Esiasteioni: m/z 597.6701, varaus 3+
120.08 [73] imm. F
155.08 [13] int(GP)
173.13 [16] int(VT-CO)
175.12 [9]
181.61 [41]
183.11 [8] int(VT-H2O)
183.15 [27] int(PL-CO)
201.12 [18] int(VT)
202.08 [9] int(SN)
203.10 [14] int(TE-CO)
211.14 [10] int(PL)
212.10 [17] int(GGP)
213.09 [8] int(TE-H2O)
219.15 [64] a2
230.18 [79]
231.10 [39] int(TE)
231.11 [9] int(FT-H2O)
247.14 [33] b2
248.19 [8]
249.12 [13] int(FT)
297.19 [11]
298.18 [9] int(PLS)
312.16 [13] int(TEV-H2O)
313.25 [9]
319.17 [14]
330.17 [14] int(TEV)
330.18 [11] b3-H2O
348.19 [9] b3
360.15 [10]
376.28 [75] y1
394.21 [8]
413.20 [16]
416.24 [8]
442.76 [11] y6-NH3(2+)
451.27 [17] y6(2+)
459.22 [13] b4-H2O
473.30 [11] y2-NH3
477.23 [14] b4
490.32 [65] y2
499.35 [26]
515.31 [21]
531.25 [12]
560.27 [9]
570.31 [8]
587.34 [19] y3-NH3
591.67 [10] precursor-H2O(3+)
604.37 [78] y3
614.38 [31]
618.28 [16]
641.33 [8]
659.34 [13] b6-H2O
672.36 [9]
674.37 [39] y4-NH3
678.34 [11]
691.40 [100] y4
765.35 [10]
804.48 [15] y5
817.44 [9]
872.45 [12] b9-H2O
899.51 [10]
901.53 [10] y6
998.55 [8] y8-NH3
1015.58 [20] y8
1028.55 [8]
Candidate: VFTEVTVGGPLSNNK[+229.1629] (99%)
Modified residues: a TMT 6/10/11-plex tag on K15
Chemical formula: C77[13C]4H132N19[15N]O25
Bond coverage: 10 of 14
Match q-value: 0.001
Protein match: Pyruvate kinase II (pykA, P21599)
Species: Escherichia coli
Precursor neutral mass: 1789.988 Da
Residues whose order the peaks leave open: V1-F2, V5-V7

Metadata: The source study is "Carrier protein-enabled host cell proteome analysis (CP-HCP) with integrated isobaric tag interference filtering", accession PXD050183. The sample was taken from Escherichia coli. Conditions of this sample: strain: DH5-alpha; material: cell lysate digest; medium: LB broth. The digesting enzyme was trypsin. Acquisition: HCD on Orbitrap Fusion.